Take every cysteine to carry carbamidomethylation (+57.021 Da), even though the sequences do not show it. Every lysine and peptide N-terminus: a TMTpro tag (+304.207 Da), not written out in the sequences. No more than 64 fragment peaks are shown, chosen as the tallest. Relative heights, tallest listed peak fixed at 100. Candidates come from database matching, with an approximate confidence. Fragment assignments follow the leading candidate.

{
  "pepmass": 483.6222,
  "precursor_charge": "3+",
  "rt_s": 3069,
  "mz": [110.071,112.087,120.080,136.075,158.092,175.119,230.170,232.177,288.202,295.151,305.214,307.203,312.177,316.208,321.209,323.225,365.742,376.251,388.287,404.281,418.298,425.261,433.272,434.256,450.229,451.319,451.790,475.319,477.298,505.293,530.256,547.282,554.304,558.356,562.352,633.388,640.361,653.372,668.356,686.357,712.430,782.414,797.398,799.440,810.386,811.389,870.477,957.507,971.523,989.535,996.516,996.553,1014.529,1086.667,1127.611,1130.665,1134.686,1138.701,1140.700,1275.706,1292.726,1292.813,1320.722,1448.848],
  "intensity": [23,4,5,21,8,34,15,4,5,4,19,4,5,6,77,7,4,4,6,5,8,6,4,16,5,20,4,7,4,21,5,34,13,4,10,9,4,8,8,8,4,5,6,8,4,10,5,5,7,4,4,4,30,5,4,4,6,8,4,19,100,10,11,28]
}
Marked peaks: {"175.119": "y1 +R", "450.229": "y4 +STS", "547.282": "y5 +P", "418.298": "b1 +L", "475.319": "b2 +G", "562.352": "b3 +S", "633.388": "b4 +A", "451.790": "b6 2+ +LR", "158.092": "y1-NH3", "530.256": "y5-NH3", "686.357": "y6-NH3", "799.440": "y7-NH3", "870.477": "y8-NH3", "957.507": "y9-NH3", "1014.529": "y10-NH3", "1448.848": "precursor", "112.087": "immonium R-NH3", "305.214": "intact tag"}
Proposed peptide: LGSALRPSTSR [0.99]
Theoretical neutral mass: 1447.8432 Da
Precursor error: +1.1 ppm
Protein: Vimentin (Vim, P20152)
Protein positions: 40-50
Neutral mass: 1447.845 Da
Peptide ends: one end was not made by the enzyme
Residues the ladder does not order: L5-R6, S8-S10

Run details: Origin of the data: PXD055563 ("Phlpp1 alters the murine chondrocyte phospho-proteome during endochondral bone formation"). The sample was obtained from Mus musculus. Enzyme: trypsin. Recorded on Orbitrap Fusion Lumos.